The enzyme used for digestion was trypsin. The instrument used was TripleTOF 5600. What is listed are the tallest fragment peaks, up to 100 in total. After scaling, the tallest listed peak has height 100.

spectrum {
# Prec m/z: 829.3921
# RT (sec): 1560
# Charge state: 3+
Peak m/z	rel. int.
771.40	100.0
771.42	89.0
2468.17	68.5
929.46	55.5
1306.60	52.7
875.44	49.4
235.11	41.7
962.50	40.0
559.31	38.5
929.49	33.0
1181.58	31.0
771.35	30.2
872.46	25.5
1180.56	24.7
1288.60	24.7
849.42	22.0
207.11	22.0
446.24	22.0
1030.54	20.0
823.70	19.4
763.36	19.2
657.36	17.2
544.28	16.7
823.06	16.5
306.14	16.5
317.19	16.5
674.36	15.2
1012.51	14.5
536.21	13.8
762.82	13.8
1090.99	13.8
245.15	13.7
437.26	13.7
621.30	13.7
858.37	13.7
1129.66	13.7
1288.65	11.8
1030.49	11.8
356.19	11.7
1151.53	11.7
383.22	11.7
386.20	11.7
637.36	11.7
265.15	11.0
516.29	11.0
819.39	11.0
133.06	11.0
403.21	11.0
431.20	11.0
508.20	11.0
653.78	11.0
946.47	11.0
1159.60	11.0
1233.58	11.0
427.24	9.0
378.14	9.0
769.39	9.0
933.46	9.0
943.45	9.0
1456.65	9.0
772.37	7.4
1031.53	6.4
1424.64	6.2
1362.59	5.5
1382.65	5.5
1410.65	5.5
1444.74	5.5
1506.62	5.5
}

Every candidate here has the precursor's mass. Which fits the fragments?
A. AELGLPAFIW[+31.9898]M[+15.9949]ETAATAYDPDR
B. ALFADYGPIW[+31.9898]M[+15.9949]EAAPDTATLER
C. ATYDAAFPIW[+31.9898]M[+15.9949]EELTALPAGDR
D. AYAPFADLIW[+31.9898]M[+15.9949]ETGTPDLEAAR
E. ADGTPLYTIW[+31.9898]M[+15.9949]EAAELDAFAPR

Answer D: AYAPFADLIW[+31.9898]M[+15.9949]ETGTPDLEAAR. Ion matches (b and y): 0 for A, 2 for B, 0 for C, 24 for D and 1 for E.

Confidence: fairly confident
Explained peaks: 771.40 -> y7, 929.46 -> y9, 1306.60 -> y12, 235.11 -> b2, 962.50 -> b9, 559.31 -> y5, 1181.58 -> b10 iso1, 872.46 -> y8, 1180.56 -> b10, 1288.60 -> y12-H2O, 849.42 -> b8, 207.11 -> a2, 446.24 -> y4, 823.70 -> precursor-NH3^3, 657.36 -> internal PFADLI, 544.28 -> internal PFADL, 306.14 -> b3, 317.19 -> y3, 674.36 -> y6, 1012.51 -> y10-H2O, 762.82 -> y13^2, 1090.99 -> y19^2, 621.30 -> b6, 1030.49 -> y10, 386.20 -> y7^2, 819.39 -> y14^2, 403.21 -> b4, 431.20 -> internal PFAD, 653.78 -> y12^2, 1159.60 -> y11, 933.46 -> y16^2, 1456.65 -> b12, 1506.62 -> y13-H2O